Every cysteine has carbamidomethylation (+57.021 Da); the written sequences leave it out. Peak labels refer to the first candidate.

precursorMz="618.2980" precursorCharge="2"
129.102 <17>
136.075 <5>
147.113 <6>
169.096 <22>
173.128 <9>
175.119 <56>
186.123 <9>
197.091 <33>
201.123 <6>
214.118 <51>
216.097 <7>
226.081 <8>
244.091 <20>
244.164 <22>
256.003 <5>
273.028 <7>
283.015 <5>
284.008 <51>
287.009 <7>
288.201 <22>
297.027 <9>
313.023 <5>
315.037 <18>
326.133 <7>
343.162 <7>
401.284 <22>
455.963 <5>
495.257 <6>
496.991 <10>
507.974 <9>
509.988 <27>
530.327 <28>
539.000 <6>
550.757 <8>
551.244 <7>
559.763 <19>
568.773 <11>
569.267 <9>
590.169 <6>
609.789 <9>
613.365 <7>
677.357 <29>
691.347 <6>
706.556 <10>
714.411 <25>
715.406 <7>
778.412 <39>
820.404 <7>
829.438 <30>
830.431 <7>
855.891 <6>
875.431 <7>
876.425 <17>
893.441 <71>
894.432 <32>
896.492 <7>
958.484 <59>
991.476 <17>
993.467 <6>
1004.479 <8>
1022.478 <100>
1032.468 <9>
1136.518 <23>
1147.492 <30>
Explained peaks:
175.119 → y1
186.123 → a2
197.091 → b2-NH3
214.118 → b2
216.097 → internal NE-CO
226.081 → internal NE-H2O
244.091 → internal NE
288.201 → y2
326.133 → b3-NH3
343.162 → b3
401.284 → y3
530.327 → y4
559.763 → y9-H2O 2+
568.773 → y9 2+
609.789 → p-NH3 2+
613.365 → y5-CH4SO
677.357 → y5
714.411 → y6-CH4SO
778.412 → y6
829.438 → y7-CH4SO
875.431 → y7-H2O
876.425 → y7-NH3
893.441 → y7
958.484 → y8-CH4SO
1004.479 → y8-H2O
1022.478 → y8
1136.518 → y9
First choice: VNEDTM(+15.99)ELIR 80%; VNEDTM(+15.99)ELLR 20%

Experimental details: Sample organism: Homo sapiens. The proteins had been digested by trypsin. Fragmented using HCD.